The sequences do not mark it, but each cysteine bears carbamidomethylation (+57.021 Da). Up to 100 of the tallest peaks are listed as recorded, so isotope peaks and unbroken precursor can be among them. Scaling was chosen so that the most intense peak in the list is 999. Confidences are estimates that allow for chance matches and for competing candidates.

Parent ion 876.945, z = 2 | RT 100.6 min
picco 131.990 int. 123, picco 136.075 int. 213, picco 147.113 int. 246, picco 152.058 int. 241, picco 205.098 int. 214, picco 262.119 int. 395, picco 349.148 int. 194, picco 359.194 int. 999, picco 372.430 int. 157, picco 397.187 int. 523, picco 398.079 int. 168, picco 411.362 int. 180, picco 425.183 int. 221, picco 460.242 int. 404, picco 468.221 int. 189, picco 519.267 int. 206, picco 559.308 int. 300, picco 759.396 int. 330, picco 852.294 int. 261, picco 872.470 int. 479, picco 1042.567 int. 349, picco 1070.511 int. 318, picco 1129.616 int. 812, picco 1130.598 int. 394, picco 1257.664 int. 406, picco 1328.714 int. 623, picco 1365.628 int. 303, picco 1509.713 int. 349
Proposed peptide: FGGYAQSGLLAEVTPDK
Certainty: 99%
Other possibilities: -
Mods: none | Share of listed intensity explained: 70% | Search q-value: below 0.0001
Peak identities:
136.075 → Imm-Y
147.113 → y1
205.098 → b2
262.119 → b3
349.148 → internal GGYA
359.194 → y3
397.187 → a4
425.183 → b4
460.242 → y4
559.308 → y5
759.396 → y7
872.470 → y8
1042.567 → y10
1129.616 → y11
1257.664 → y12
1328.714 → y13

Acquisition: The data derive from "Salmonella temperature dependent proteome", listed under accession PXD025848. Species sampled: Salmonella enterica subsp. enterica serovar Typhimurium str. 14028S. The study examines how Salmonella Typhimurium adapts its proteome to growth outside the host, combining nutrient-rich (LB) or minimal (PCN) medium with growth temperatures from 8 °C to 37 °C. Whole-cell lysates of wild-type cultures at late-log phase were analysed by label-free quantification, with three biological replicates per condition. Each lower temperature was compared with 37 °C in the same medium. The sample: strain: 14028s (NCTC 12023); genotype: wild type; material: whole cell lysate; treatment: growth temperature 20 °C; medium: LB medium. The protein sample was treated with trypsin for digestion. Spectra from Q Exactive.